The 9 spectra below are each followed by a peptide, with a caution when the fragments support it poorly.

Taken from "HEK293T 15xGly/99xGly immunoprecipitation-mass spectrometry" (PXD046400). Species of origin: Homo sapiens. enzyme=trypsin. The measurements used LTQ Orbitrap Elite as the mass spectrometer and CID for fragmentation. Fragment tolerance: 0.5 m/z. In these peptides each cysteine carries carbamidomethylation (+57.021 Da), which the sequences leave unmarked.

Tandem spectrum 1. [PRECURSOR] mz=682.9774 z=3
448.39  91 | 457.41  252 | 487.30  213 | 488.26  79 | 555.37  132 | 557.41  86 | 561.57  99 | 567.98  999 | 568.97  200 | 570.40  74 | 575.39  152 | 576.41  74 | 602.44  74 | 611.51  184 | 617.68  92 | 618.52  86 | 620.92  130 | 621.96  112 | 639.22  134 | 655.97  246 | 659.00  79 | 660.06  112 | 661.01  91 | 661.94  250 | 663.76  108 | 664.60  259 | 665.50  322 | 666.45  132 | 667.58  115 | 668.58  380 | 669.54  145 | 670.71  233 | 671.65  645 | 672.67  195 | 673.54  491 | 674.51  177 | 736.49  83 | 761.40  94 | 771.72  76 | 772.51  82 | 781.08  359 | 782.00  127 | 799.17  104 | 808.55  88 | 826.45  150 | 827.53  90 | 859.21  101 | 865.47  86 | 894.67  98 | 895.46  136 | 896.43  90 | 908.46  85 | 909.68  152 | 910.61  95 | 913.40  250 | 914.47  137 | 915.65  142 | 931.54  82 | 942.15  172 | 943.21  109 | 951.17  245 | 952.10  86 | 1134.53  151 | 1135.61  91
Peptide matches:
- DNTRPGANSPEM[Oxidation]WS[Formyl]EAIK [70%]
Peak assignments:
mz,ion
457.41,b9++
487.30,b4
488.26,b4 iso1
567.98,y9++
570.40,b11++
575.39,y5
576.41,y5 iso1
602.44,y10-H2O++
611.51,y10++
668.58,y11++
761.40,y6
781.08,y14++
826.45,b8
827.53,b8 iso1
859.21,y15++ or b15++
894.67,b16++
895.46,b9-H2O
896.43,b9-H2O iso1
908.46,y7
909.68,y16++
913.40,b9
914.47,b9 iso1
951.17,b17++
1134.53,y9
1135.61,y9 iso1

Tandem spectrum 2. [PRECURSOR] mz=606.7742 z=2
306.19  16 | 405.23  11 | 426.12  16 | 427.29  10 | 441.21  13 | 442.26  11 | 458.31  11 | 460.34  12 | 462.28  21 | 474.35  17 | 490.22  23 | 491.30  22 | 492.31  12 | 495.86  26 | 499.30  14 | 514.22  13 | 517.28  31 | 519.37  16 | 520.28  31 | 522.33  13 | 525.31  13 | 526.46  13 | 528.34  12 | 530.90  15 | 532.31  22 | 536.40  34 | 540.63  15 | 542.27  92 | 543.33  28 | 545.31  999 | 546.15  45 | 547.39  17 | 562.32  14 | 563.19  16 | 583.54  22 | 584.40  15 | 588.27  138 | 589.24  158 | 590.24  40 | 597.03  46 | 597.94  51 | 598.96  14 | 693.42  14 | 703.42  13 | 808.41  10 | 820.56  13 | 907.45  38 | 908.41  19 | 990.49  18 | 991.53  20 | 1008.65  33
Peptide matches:
- M[Oxidation]GTSPSSSTALAS [65%]
Peak assignments:
mz,ion
490.22,b5
597.94,p-H2O++
907.45,y10
908.41,y10 iso1
1008.65,y11

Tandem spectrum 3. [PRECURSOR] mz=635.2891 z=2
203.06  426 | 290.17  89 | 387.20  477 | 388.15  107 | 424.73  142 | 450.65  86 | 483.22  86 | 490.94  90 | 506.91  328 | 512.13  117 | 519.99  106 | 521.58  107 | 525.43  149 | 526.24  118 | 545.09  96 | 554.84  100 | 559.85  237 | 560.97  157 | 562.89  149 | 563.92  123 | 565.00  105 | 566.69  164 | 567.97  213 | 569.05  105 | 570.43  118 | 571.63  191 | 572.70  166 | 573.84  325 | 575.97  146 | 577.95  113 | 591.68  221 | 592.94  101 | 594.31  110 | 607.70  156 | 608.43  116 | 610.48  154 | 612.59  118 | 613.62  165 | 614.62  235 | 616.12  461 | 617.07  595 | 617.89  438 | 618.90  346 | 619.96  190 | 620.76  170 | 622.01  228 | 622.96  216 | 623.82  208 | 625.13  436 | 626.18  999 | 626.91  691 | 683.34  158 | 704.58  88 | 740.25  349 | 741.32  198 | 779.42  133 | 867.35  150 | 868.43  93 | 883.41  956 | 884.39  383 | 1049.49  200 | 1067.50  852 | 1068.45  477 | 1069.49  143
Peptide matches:
- AEGPGRGDE[Methyl]PSPS [90%]
Peak assignments:
mz,ion
203.06,y2
290.17,y3
387.20,y4
388.15,y4 iso1
506.91,y10++
512.13,y5-H2O
625.13,b7
626.18,p-H2O++
740.25,b8
741.32,b8 iso1
883.41,b9
884.39,b9 iso1
1049.49,b11-H2O
1067.50,b11
1068.45,b11 iso1

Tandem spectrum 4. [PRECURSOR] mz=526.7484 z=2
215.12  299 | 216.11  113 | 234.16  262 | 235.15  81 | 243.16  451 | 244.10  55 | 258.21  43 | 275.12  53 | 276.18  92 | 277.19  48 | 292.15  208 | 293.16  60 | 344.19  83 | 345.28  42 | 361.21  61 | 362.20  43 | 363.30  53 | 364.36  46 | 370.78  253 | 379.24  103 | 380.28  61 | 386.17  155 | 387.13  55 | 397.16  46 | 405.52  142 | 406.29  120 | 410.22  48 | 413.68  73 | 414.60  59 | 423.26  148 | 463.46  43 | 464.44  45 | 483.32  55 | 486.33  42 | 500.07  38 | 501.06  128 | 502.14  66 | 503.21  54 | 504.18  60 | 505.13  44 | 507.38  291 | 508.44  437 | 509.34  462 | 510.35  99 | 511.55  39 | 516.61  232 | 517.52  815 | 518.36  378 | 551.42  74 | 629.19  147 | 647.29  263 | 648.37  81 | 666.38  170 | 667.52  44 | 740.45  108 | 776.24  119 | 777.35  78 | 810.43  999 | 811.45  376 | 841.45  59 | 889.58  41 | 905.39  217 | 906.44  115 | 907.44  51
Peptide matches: no peptide assigned

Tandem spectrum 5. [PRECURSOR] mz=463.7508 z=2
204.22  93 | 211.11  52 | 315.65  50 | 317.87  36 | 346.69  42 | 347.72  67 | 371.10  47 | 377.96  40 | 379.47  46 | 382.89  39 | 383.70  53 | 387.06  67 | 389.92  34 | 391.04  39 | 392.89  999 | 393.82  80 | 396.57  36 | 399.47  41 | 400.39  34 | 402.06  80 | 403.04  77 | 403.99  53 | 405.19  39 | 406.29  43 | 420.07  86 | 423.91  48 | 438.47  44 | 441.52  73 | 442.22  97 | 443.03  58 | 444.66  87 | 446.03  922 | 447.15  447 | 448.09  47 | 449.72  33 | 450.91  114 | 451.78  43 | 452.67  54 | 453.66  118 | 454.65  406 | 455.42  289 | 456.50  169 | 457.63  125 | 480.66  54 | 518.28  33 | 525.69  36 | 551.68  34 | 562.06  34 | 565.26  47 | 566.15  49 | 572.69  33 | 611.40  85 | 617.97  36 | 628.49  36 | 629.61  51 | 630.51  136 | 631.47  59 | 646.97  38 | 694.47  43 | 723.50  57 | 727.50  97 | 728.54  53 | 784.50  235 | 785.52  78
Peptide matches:
- AQPSVSLGAP [40%]
Peak assignments:
mz,ion
454.65,p-H2O++
630.51,y7
631.47,y7 iso1
723.50,b8-NH3
727.50,y8
728.54,y8 iso1

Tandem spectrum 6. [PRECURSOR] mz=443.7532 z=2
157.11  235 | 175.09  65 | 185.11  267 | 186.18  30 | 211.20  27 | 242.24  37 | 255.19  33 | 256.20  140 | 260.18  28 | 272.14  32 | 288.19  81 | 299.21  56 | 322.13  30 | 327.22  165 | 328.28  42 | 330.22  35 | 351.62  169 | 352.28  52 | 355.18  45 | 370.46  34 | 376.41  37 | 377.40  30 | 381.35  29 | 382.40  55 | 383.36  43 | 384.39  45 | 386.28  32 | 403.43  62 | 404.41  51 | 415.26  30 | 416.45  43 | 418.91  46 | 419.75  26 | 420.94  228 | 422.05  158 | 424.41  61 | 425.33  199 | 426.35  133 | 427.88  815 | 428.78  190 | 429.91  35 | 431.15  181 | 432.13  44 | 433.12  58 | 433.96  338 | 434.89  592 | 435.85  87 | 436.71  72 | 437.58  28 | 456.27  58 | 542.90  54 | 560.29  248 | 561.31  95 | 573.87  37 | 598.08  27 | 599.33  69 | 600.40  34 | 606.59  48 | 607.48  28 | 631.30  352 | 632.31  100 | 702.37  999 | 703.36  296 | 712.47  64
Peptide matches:
- ALAAEE[Methyl]IR [90%]
Peak assignments:
mz,ion
157.11,a2 or y1-H2O
175.09,y1
185.11,b2
256.20,b3
288.19,y2
299.21,a4
327.22,b4
351.62,y6++
431.15,y3
432.13,y3 iso1
434.89,p-H2O++
456.27,b5
560.29,y4
561.31,y4 iso1
599.33,b6
600.40,b6 iso1
631.30,y5
632.31,y5 iso1
702.37,y6
703.36,y6 iso1
712.47,b7

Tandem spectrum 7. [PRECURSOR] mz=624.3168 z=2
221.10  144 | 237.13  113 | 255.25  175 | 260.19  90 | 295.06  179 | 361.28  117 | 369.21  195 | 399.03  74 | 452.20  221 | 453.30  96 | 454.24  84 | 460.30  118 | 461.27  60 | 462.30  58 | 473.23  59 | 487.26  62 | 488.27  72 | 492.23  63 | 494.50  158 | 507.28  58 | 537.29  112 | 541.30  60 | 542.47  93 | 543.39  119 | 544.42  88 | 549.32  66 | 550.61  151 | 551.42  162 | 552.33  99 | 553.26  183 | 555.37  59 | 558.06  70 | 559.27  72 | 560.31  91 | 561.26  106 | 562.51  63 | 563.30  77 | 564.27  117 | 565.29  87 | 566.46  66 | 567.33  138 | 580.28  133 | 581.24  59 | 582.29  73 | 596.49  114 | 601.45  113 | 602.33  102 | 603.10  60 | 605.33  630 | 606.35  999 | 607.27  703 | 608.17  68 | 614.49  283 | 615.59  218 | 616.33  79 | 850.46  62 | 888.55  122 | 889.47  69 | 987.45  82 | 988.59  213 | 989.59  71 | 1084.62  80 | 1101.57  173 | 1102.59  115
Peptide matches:
- FLEQQNQVLE [55%]
- CPVPFCLNIK [20%]
Peak assignments, taking the likeliest candidate:
mz,ion
488.27,y4
888.55,b7
889.47,b7 iso1
987.45,y8 or b8

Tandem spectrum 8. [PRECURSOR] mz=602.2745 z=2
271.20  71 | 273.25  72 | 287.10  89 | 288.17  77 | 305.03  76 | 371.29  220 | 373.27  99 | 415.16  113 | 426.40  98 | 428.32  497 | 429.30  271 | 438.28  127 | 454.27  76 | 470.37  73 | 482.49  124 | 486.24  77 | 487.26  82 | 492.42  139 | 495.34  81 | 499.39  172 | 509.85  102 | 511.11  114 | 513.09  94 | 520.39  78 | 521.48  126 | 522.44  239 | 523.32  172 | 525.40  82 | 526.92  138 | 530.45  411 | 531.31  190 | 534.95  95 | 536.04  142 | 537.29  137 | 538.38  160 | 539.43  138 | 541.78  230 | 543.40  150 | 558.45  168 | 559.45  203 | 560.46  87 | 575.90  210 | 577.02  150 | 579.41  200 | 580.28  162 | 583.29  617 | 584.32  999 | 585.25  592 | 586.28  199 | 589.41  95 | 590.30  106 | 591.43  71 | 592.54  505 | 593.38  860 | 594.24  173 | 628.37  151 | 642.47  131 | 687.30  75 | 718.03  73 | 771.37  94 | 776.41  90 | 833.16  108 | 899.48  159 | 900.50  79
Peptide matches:
- GSCQE[Methyl]EAGPVR [75%]
- GSCQEE[Methyl]AGPVR [10%]
Peak assignments, taking the likeliest candidate:
mz,ion
287.10,b3-H2O
305.03,b3
371.29,y3
415.16,b4-H2O
428.32,y4
499.39,y5
530.45,y9++
593.38,p-H2O++
628.37,y6
687.30,b6-H2O
771.37,y7
776.41,b7
899.48,y8
900.50,y8 iso1

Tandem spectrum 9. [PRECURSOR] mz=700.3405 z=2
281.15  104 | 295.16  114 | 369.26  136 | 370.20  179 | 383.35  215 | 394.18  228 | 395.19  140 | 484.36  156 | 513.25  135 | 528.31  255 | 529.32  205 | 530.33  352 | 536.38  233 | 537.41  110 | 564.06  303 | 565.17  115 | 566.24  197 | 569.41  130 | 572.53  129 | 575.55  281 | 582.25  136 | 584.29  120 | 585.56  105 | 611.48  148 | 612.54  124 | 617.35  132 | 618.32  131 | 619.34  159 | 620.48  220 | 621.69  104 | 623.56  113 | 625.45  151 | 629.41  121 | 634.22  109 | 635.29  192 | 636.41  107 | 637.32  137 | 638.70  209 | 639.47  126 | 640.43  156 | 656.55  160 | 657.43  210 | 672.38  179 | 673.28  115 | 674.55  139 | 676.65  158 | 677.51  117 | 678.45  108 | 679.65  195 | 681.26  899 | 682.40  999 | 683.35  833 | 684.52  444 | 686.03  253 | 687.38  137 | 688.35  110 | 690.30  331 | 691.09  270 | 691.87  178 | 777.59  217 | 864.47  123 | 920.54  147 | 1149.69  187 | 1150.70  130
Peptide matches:
- SYNDE[Methyl]LQFLEK [30%]
Peak assignments:
mz,ion
536.38,y4
537.41,y4 iso1
575.55,y9++
777.59,y6
864.47,b7
920.54,y7
1149.69,y9
1150.70,y9 iso1